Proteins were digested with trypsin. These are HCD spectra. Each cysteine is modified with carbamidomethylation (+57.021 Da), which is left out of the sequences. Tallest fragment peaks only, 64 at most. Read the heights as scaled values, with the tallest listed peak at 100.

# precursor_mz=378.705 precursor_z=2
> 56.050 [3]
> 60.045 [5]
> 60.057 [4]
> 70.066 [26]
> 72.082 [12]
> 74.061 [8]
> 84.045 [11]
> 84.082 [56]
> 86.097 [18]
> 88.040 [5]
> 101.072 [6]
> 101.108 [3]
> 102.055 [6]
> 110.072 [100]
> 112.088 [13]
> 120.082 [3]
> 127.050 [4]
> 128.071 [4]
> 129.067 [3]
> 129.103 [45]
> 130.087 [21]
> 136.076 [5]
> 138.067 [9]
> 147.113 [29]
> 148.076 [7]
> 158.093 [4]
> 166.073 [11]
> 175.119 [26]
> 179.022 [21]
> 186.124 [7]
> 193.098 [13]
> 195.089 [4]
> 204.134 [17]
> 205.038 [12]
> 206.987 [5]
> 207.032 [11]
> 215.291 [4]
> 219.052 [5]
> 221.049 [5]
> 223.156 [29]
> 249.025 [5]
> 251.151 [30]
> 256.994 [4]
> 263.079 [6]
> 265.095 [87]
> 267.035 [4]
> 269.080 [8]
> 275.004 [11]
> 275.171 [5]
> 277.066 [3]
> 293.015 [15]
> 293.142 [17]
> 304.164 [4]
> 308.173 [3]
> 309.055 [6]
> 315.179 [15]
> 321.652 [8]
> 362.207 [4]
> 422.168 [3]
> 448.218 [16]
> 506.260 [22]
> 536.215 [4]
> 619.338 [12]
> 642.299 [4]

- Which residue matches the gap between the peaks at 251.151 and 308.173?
  They sit 57.022 apart, and that matches glycine (G) (residue mass 57.021).

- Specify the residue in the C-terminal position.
  K, lysine.

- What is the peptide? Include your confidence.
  {"HLGSSAGK": 0.99}

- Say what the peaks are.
  Imm-S	60.05
Imm-K-NH3	84.08
Imm-L/I	86.10
Imm-K	101.11
Imm-H	110.07
y1-H2O	129.10
y1-NH3	130.09
y1	147.11
y2-H2O	186.12
y2	204.13
a2	223.16
b2	251.15
y3	275.17
b3	308.17
y4	362.21
y6	506.26
y7	619.34